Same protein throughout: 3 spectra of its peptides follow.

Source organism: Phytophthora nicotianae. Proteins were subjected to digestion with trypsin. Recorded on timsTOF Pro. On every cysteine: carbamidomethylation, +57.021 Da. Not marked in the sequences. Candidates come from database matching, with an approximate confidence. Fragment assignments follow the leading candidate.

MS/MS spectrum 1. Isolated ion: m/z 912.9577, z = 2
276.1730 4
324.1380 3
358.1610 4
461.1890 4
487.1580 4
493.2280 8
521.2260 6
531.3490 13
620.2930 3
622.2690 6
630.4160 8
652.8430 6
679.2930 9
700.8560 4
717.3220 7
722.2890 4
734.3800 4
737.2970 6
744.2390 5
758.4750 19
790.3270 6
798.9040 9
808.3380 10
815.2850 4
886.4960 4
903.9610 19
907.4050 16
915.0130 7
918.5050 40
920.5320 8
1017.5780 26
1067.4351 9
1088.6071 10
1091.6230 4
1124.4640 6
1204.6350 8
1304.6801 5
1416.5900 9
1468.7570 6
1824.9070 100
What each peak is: y5 (531.35), y6 (630.42), y8 (758.48), y9 (918.51), y10 (1017.58), y11 (1088.61), y13 (1304.68), y13^2+ (652.84), y14^2+ (734.38), y15^2+ (798.90), b3 (358.16), b4 (521.23), b5 (622.27), b6 (737.30), b7 (808.34), b8 (907.41), b9 (1067.44), b10 (1124.46), b7-H2O (790.33), a4 (493.23), precursor-H2O^2+ (903.96), precursor (1824.91)
Suggested sequence: VQ(deam)EYTDAVCGAVGTLLK, 98%

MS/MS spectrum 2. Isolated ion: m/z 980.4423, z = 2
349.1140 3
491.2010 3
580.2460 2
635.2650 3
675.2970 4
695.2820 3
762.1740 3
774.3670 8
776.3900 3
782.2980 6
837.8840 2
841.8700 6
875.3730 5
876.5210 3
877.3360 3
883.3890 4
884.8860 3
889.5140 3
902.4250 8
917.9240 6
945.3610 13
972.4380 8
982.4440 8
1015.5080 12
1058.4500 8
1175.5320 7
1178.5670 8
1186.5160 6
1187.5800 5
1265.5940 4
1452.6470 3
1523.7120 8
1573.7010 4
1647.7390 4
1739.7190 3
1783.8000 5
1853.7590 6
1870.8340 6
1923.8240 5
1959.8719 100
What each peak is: y6 (580.25), y8 (782.30), y9 (945.36), y10 (1058.45), y11 (1186.52), b7 (675.30), b8 (774.37), b9 (902.43), b10 (1015.51), b11 (1178.57), b12 (1265.59), b16^2+ (841.87), b17 (1783.80), b18 (1870.83), y5-H2O (491.20), b17-H2O^2+ (883.39), b18-NH3 (1853.76), precursor (1959.87)
Suggested sequence: KADDSASVQLYSDAACTSA, 99%

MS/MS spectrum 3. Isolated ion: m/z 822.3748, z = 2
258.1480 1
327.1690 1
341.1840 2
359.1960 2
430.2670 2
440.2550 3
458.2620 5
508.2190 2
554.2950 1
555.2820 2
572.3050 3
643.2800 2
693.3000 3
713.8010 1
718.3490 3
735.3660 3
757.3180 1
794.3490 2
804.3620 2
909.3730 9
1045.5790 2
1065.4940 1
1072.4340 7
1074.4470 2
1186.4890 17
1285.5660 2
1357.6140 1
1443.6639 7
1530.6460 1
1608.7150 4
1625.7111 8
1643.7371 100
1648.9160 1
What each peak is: y4 (508.22), y6 (693.30), y7 (794.35), y8 (909.37), y9 (1072.43), y10 (1186.49), y11 (1285.57), y11^2+ (643.28), y14 (1530.65), b4 (359.20), b5 (458.26), b6 (572.31), b7 (735.37), b10 (1065.49), y13-NH3^2+ (713.80), y14-NH3^2+ (757.32), b4-H2O (341.18), b5-H2O (440.26), b6-H2O (554.30), b6-NH3 (555.28), b7-NH3 (718.35), a5 (430.27), precursor (1643.74)
Suggested sequence: LSSAVNYDTNANSCK, 99%

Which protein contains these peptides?
Uncharacterized protein (AM587_10004340, A0A0W8CW84).